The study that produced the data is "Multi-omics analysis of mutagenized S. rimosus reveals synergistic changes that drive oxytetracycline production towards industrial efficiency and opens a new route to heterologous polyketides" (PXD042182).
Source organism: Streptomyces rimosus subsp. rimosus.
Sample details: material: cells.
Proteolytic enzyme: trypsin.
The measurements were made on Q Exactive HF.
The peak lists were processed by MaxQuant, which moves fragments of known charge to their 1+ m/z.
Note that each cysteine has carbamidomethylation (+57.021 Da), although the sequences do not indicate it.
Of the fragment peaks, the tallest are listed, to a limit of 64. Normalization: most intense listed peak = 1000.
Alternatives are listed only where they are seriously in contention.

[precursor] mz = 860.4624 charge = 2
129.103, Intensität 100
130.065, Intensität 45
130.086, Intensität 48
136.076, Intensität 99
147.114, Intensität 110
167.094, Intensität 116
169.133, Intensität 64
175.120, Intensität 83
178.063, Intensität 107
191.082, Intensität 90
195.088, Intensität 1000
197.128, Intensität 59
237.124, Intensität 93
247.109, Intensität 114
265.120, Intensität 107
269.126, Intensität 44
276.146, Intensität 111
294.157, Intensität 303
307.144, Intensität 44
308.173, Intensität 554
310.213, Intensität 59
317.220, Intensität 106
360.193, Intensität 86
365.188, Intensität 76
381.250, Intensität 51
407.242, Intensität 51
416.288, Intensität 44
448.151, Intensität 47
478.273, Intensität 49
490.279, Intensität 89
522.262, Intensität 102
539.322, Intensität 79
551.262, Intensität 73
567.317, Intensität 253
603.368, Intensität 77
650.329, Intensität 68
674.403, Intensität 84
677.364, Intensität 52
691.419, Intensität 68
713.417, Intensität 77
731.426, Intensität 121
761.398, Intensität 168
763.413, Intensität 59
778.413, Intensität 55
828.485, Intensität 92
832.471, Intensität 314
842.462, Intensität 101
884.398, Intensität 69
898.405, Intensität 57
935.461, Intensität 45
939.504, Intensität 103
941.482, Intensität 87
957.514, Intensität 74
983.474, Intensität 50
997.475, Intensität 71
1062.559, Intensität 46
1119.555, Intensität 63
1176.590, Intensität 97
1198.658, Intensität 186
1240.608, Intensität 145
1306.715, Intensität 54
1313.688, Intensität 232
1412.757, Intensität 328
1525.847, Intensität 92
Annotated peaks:
mz,ion
147.11,y1 +K
317.22,y3 +GL
416.29,y4 +V
691.42,y6 +FQ
957.51,y8 +EH
1198.66,y11 +GAI
1313.69,y12 +D
1412.76,y13 +V
1525.85,y14 +I
195.09,b2 +GH
308.17,b3 +I
407.24,b4 +V
650.33,b7 +DGA
763.41,b8 +I
1176.59,b11 +EHF
129.10,y1-H2O
130.09,y1-NH3
939.50,y8-H2O
778.41,b15-H2O^2
167.09,a2
Assignment: GHIVDGAIEHFQVGLK
How sure: high, 99%
Elemental formula: C78H122N22O22
Theoretical neutral mass: 1718.9104 Da
Cleavages seen: 11 of 15
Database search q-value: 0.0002
Source protein: Dodecin family protein (SRIMR7_05210, A0ABY3YV47)
Residues: 47-62
Protein's organism: Streptomyces rimosus
Order taken from the database: G1-H2, G6-A7, E9-H10, G14-L15